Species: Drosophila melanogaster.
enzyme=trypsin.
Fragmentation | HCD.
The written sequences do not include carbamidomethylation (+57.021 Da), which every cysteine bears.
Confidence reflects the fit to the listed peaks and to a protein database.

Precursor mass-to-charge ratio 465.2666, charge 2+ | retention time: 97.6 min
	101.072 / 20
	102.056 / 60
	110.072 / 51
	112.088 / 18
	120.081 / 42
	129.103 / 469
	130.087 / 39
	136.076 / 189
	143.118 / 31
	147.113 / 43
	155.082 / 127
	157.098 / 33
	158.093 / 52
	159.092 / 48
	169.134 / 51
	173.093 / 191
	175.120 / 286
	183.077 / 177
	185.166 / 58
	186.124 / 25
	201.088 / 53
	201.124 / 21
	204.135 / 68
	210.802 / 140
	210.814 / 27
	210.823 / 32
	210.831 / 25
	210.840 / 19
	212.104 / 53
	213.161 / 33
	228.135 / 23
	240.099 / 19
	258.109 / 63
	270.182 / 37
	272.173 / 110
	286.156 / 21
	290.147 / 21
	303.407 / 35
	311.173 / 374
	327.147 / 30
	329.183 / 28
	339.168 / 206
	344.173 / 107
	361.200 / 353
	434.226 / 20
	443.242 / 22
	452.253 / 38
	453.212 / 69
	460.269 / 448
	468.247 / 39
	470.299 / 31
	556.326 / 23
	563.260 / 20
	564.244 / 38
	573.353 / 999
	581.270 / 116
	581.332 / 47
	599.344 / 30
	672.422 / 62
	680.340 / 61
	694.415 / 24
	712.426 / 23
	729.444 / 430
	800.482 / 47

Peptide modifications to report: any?
Negative.

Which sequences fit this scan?
EAGVLVWR
Assignment confidence: very high, 99%
Alternatives: none

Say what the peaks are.
a1 = 102.056; R-NH3 immonium = 112.088; GV-CO internal = 129.103; GV internal = 157.098; y1-NH3 = 158.093; W immonium = 159.092; a2 = 173.093; y1 = 175.120; b2-H2O = 183.077; VL-CO internal = 185.166; b2 = 201.088; VL internal = 213.161; AGV internal = 228.135; b3-H2O = 240.099; b3 = 258.109; GVL internal = 270.182; VW internal = 286.156; b4-H2O = 339.168; y2-NH3 = 344.173; y2 = 361.200; y3-NH3 = 443.242; b5-H2O = 452.253; y3 = 460.269; y4-NH3 = 556.326; y4 = 573.353; y5 = 672.422; y6 = 729.444; y7 = 800.482